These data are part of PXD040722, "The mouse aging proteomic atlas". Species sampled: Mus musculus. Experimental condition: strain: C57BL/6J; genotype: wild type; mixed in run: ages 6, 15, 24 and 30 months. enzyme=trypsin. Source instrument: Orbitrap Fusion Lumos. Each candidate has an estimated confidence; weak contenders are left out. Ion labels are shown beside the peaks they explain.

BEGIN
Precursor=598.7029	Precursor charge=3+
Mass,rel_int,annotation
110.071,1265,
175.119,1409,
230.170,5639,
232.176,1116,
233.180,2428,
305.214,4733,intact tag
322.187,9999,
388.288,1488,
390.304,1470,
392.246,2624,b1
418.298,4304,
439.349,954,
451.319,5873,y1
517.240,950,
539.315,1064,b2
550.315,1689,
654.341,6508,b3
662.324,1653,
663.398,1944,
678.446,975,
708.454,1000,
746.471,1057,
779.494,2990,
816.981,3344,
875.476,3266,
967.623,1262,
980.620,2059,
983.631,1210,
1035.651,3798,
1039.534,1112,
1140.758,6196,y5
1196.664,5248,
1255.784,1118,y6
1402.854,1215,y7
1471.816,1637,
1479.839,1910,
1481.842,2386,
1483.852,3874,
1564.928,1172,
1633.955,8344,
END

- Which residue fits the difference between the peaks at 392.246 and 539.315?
  Gap: 147.069 | Match: phenylalanine (F) | Residue mass: 147.068

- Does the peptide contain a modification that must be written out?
  Yes, the peptide is modified: a TMTpro tag on the N-terminus, deamidation on N3, a TMTpro tag on K7 and a TMTpro tag on K8.

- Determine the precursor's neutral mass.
  The expression (m/z − 1.00728) × 3 evaluates to 1793.087 Da.

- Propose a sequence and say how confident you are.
  (+304.21)-SFN(+0.98)GSLK(+304.21)K(+304.21) (95%)

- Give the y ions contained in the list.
  y1, y5, y6 and y7.

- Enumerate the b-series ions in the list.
  b1, b2 and b3.